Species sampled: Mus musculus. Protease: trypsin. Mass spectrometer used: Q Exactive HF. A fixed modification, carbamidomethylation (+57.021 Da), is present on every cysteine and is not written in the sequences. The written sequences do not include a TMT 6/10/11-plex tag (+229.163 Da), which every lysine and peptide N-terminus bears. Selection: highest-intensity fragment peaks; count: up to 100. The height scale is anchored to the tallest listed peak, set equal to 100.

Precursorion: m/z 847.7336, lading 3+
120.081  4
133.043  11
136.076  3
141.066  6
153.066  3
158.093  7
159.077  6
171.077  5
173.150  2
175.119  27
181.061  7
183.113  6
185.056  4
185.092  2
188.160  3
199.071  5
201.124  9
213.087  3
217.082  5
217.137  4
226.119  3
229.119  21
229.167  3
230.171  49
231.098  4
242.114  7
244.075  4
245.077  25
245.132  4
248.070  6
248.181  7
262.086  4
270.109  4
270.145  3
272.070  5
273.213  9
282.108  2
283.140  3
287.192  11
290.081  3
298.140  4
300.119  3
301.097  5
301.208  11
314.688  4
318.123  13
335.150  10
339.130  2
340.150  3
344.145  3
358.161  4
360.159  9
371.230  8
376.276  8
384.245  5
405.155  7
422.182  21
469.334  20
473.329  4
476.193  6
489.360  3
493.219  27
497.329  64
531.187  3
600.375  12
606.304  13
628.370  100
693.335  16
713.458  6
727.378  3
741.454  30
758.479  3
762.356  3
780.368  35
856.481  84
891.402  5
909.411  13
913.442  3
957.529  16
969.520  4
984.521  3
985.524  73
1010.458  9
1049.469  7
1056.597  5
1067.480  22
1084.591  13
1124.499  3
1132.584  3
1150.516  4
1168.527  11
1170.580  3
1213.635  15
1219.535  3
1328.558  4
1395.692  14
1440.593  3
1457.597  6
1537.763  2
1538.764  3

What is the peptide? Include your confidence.
#1 GPIMLDEVECTGTESSLASCR: confident, 99%

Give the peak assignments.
[(175.119, "y1"), (335.150, "y2"), (422.182, "y3"), (493.219, "y4"), (606.304, "y5"), (693.335, "y6"), (780.368, "y7"), (909.411, "y8"), (1010.458, "y9"), (1067.480, "y10"), (1168.527, "y11"), (1328.558, "y12"), (1457.597, "y13"), (287.192, "b1"), (384.245, "b2"), (497.329, "b3"), (628.370, "b4"), (741.454, "b5"), (856.481, "b6"), (985.524, "b7"), (1084.591, "b8"), (1213.635, "b9"), (158.093, "y1-NH3"), (318.123, "y2-NH3"), (405.155, "y3-NH3"), (476.193, "y4-NH3"), (762.356, "y7-H2O"), (891.402, "y8-H2O"), (1049.469, "y10-H2O"), (1150.516, "y11-H2O"), (469.334, "a3"), (600.375, "a4"), (713.458, "a5"), (957.529, "a7"), (1056.597, "a8"), (141.066, "internal TG-H2O"), (159.077, "internal TG"), (183.113, "internal SL-H2O"), (199.071, "internal ES-H2O"), (201.124, "internal SL"), (213.087, "internal TE-H2O"), (217.082, "internal ES"), (217.137, "internal IM-CO"), (229.119, "internal LD"), (231.098, "internal TE"), (244.075, "internal CT-H2O"), (245.077, "internal DE"), (245.132, "internal IM"), (248.070, "internal SC"), (262.086, "internal CT"), (272.070, "internal EC-H2O"), (290.081, "internal EC"), (340.150, "internal LDE-H2O"), (344.145, "internal DEV"), (358.161, "internal LDE"), (360.159, "internal MLD"), (133.043, "imm C(cam)"), (230.171, "whole tag")]

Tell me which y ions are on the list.
y1, y2, y3, y4, y5, y6, y7, y8, y9, y10, y11, y12 and y13.

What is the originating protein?
Galectin-3-binding protein (Lgals3bp, Q07797), residues 84 to 104.